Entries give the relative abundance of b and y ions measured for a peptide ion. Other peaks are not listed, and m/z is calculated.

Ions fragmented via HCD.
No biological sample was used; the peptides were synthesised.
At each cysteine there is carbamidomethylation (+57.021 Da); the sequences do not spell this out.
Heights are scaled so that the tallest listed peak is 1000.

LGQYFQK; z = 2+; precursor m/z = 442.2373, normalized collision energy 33
mz[147.113]=240 "y1"
mz[171.113]=230 "b2"
mz[275.171]=340 "y2"
mz[299.171]=130 "b3"
mz[422.240]=510 "y3"
mz[462.235]=20 "b4"
mz[585.303]=420 "y4"
mz[713.362]=100 "y5"
mz[770.383]=1000 "y6"

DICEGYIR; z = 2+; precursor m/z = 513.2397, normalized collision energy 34
mz[175.119]=153 "y1"
mz[229.118]=94 "b2"
mz[288.203]=71 "y2"
mz[389.149]=24 "b3"
mz[399.184]=82 "y6++"
mz[451.266]=59 "y3"
mz[508.288]=565 "y4"
mz[637.330]=400 "y5"
mz[797.361]=1000 "y6"

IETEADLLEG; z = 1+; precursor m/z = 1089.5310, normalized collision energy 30
mz[205.082]=30 "y2"
mz[243.134]=560 "b2"
mz[318.166]=60 "y3"
mz[344.182]=290 "b3"
mz[473.224]=210 "b4"
mz[544.261]=130 "b5"
mz[659.288]=1000 "b6"
mz[772.372]=480 "b7"
mz[885.456]=90 "b8"
mz[1014.499]=20 "b9"

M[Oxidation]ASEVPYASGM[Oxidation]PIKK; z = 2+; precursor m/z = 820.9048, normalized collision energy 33
mz[147.113]=20 "y1"
mz[219.080]=500 "b2"
mz[275.208]=50 "y2"
mz[306.112]=110 "b3"
mz[435.154]=390 "b4"
mz[485.345]=180 "y4"
mz[534.223]=140 "b5"
mz[554.297]=120 "y10++"
mz[603.831]=10 "y11++"
mz[632.380]=20 "y5"
mz[689.401]=40 "y6"
mz[776.433]=70 "y7"
mz[847.471]=80 "y8"
mz[1010.534]=50 "y9"
mz[1107.587]=1000 "y10"
mz[1206.655]=90 "y11"
mz[1335.698]=30 "y12"
mz[1422.730]=40 "y13"

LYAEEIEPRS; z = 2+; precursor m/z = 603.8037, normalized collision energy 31
mz[277.155]=510 "b2"
mz[348.192]=140 "b3"
mz[359.204]=450 "y3"
mz[477.234]=40 "b4"
mz[488.246]=200 "y4"
mz[547.262]=30 "y9++"
mz[601.330]=290 "y5"
mz[606.277]=40 "b5"
mz[730.373]=330 "y6"
mz[859.416]=360 "y7"
mz[930.453]=1000 "y8"
mz[1093.516]=130 "y9"

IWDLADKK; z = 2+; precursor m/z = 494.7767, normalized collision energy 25
mz[147.113]=70 "y1"
mz[275.208]=270 "y2"
mz[300.171]=340 "b2"
mz[390.235]=30 "y3"
mz[415.198]=130 "b3"
mz[438.235]=230 "y7++"
mz[461.272]=90 "y4"
mz[528.282]=20 "b4"
mz[574.356]=150 "y5"
mz[599.319]=20 "b5"
mz[689.383]=1000 "y6"
mz[714.346]=80 "b6"
mz[875.462]=480 "y7"

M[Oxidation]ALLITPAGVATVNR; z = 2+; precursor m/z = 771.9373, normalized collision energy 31
mz[175.119]=100 "y1"
mz[219.080]=610 "b2"
mz[289.162]=40 "y2"
mz[332.164]=970 "b3"
mz[445.248]=380 "b4"
mz[489.278]=30 "y4"
mz[493.275]=20 "y10++"
mz[558.332]=40 "b5"
mz[560.315]=80 "y5"
mz[659.383]=50 "y6"
mz[716.405]=70 "y7"
mz[787.442]=40 "y8"
mz[884.495]=1000 "y9"
mz[985.543]=890 "y10"
mz[1054.597]=20 "b11"
mz[1098.627]=660 "y11"
mz[1211.711]=410 "y12"
mz[1324.795]=70 "y13"
mz[1395.832]=20 "y14"

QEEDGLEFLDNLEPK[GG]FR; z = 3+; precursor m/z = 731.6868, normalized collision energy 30
mz[175.119]=60 "y1"
mz[258.108]=40 "b2"
mz[322.187]=60 "y2"
mz[331.193]=220 "y4++"
mz[387.151]=30 "b3"
mz[559.199]=20 "b5"
mz[564.325]=30 "y3"
mz[566.791]=20 "y8++"
mz[623.333]=20 "y9++"
mz[661.378]=1000 "y4"
mz[672.284]=50 "b6"
mz[696.867]=20 "y10++"
mz[761.388]=20 "y11++"
mz[790.421]=450 "y5"
mz[801.326]=150 "b7"
mz[846.441]=10 "y13++"
mz[903.505]=120 "y6"
mz[948.395]=90 "b8"
mz[1017.548]=130 "y7"
mz[1061.479]=20 "b9"
mz[1132.575]=190 "y8"
mz[1176.505]=20 "b10"
mz[1245.659]=50 "y9"
mz[1290.548]=20 "b11"
mz[1392.727]=10 "y10"

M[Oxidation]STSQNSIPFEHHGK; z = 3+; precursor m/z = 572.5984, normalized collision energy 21
mz[235.075]=170 "b2"
mz[336.122]=10 "b3"
mz[426.212]=680 "y7++"
mz[478.252]=10 "y4"
mz[482.754]=20 "y8++"
mz[526.270]=10 "y9++"
mz[583.291]=80 "y10++"
mz[647.320]=60 "y11++"
mz[665.256]=50 "b6"
mz[688.301]=30 "b12++"
mz[690.836]=220 "y12++"
mz[741.360]=370 "y13++"
mz[752.288]=240 "b7"
mz[754.363]=20 "y6"
mz[756.830]=20 "b13++"
mz[784.876]=150 "y14++"
mz[851.416]=1000 "y7"
mz[865.372]=60 "b8"
mz[964.500]=20 "y8"